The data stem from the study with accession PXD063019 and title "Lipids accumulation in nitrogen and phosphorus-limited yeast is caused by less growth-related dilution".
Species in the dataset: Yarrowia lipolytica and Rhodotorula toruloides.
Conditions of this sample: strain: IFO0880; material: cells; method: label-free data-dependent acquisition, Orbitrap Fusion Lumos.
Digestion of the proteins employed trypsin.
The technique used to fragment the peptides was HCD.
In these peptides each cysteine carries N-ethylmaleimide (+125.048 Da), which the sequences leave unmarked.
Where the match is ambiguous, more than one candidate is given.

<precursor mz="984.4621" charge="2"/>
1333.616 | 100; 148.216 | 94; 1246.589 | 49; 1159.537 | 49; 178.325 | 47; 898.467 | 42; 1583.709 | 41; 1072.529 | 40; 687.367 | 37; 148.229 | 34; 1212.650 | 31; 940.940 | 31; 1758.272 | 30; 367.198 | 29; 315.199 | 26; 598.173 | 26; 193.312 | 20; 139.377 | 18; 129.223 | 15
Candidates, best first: {"SPSLSYSSSSSPNPTSSPAK": "90%"}
Formula: C82H130N22O34
Calculated monoisotopic mass: 1966.9120 Da
Precursor error: -1.2 ppm
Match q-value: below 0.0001
Precursor neutral mass: 1966.910 Da
Stretches of unproven order: P2-L4, S5-Y6, P12-N13, P14-S17, P18-K20
Peak annotations: 315.199 is y3, 367.198 is b4-H2O, 687.367 is y7, 898.467 is y9, 940.940 is y19++, 1072.529 is y11, 1159.537 is y12, 1246.589 is y13, 1333.616 is y14, 1583.709 is y16